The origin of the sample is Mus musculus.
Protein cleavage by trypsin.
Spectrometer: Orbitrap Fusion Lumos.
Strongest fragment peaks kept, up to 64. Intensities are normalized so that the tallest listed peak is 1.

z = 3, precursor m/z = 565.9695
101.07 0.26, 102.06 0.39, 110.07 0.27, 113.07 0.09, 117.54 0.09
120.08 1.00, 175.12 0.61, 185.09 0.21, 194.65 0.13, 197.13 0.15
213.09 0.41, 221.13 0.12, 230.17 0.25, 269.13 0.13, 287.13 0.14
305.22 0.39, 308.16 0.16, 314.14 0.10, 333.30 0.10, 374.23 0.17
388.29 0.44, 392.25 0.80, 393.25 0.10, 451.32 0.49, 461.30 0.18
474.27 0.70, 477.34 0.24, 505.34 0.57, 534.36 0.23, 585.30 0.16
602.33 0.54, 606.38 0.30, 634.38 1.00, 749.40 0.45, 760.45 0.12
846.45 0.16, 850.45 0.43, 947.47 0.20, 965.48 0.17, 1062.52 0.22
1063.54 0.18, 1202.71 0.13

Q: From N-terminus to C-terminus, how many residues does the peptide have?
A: Residue count: 12.

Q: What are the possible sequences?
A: [TMTpro]-SLEPDTFQGLER [99%]

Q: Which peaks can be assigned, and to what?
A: imm. Q at 101.07, imm. E at 102.06, imm. F at 120.08, y1 at 175.12, internal PD-28 at 185.09, internal PD at 213.09, y2-17 at 287.13, cleaved tag at 305.22, b1 at 392.25, y4 at 474.27, a2 at 477.34, b2 at 505.34, y5-17 at 585.30, y5 at 602.33, a3 at 606.38, b3 at 634.38, y6 at 749.40, b5 at 846.45, y7 at 850.45, y8-18 at 947.47, y8 at 965.48, y9 at 1062.52

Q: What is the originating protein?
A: Reticulon-4 receptor-like 2 (Rtn4rl2, Q7M6Z0), residues 121 to 132.

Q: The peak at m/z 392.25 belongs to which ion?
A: The annotation at m/z 392.25 is b1, which stands for the first residue (S), charge 1+.

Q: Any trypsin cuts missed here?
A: No missed cleavages.

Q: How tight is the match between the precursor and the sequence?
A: The mass error is +3.9 ppm, as the calculated m/z is 565.9673.